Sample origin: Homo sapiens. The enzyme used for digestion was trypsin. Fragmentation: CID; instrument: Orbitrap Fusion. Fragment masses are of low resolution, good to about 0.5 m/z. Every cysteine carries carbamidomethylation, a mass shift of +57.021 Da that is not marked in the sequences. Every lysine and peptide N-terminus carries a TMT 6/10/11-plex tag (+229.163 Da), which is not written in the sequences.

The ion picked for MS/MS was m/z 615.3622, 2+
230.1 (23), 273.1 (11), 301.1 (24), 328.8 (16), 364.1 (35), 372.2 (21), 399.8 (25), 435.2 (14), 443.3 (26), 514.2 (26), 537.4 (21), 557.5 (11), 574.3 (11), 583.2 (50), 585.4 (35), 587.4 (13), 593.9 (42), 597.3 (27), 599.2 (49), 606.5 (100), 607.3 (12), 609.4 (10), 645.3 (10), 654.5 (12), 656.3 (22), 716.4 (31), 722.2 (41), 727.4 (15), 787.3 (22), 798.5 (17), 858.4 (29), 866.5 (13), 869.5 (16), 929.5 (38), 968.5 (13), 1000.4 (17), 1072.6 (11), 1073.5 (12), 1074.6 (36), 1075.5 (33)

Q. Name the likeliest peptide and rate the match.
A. AAAAAAAAAVSR
Chance of being right: 0.99
Other contenders: none

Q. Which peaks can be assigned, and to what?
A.
mz,ion
606.5,precursor-H2O++
929.5,y11+
585.4,b5+
716.4,y8+
858.4,y10+
514.2,b4+
443.3,b3+
301.1,b1+
787.3,y9+
656.3,b6+
372.2,b2+
798.5,b8+
869.5,b9+
727.4,b7+
968.5,b10+
273.1,a1+
574.3,y6+
645.3,y7+